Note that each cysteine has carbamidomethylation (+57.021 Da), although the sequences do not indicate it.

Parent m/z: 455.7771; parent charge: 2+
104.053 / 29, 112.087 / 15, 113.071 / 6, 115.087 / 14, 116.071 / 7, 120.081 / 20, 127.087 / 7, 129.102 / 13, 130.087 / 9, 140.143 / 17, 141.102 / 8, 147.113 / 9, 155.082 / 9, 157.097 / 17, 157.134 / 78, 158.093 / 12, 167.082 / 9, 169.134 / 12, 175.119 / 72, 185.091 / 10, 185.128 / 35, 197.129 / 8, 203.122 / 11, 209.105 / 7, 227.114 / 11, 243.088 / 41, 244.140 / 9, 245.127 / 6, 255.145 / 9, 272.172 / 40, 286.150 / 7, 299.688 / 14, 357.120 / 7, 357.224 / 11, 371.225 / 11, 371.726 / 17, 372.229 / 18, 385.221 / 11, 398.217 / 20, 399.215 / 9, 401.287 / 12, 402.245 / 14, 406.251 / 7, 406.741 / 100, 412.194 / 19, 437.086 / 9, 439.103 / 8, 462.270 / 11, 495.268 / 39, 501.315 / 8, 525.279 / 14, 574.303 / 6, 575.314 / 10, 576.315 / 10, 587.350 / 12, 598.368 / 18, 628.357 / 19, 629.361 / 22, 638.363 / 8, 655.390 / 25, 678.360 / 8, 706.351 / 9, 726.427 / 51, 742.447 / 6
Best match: ALAGPVVQR 0.99
Mods: none | Theoretical neutral mass: 909.5396 Da | Bond coverage: 6 of 8 | From protein: Heat shock protein hsp88 (hsp88, O74225) | Location: 637-645 | Precursor neutral mass: 909.540 Da | Order not shown by the fragments: A1-L2, V7-Q8
What each peak is:
  157.134 a2
  175.119 y1
  726.427 y7
  185.128 b2
  655.390 y6
  598.368 y5
  112.087 imm(R-NH3)
  402.245 y3
  299.688 y5(2+)
  158.093 y1-NH3
  385.221 y3-NH3
  501.315 y4
  638.363 y6-NH3
  286.150 y2-NH3

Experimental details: Organism(s): Neurospora crassa. Peptides were generated by digestion with trypsin. The data come from Q Exactive.